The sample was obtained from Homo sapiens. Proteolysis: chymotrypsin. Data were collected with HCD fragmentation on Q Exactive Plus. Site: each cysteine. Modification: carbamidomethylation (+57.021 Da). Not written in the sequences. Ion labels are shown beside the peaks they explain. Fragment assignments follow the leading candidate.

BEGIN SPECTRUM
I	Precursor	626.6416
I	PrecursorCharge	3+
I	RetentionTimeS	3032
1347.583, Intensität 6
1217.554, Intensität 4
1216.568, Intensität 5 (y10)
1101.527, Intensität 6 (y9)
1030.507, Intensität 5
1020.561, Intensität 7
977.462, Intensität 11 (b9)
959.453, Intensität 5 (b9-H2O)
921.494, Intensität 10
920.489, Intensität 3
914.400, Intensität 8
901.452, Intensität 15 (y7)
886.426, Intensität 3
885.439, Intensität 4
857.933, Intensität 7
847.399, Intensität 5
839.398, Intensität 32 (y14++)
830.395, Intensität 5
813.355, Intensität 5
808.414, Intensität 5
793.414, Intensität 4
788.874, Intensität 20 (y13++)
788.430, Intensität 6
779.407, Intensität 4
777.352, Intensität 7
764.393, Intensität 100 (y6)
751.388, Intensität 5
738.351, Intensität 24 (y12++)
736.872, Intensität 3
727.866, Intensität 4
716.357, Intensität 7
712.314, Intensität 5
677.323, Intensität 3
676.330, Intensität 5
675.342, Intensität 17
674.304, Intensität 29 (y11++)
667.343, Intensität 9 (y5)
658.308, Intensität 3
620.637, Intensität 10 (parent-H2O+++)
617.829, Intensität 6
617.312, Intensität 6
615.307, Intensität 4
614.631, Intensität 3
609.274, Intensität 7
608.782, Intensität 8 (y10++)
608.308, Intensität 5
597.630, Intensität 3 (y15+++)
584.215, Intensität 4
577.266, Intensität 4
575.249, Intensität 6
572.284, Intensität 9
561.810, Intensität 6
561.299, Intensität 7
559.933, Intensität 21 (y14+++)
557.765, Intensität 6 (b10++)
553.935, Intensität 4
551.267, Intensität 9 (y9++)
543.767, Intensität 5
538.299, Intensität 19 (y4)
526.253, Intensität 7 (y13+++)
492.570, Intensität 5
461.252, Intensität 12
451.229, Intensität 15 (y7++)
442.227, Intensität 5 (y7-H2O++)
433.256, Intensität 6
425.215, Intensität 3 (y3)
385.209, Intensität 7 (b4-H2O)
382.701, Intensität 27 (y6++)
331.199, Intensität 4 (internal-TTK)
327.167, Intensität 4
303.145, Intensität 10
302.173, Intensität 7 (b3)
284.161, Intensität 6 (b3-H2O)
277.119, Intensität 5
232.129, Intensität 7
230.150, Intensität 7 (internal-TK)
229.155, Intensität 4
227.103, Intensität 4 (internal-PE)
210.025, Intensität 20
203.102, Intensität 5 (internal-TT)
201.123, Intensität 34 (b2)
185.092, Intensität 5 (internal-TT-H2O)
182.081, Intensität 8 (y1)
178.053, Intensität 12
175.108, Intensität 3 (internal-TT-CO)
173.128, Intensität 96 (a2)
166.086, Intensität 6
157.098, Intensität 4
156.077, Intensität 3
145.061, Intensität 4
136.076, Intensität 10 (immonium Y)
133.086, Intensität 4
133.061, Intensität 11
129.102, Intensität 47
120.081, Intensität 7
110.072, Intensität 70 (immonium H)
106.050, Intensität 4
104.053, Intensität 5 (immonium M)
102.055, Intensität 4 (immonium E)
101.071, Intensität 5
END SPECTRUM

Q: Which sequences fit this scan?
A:
1. SLTTKMDAEHPELRSY (99%)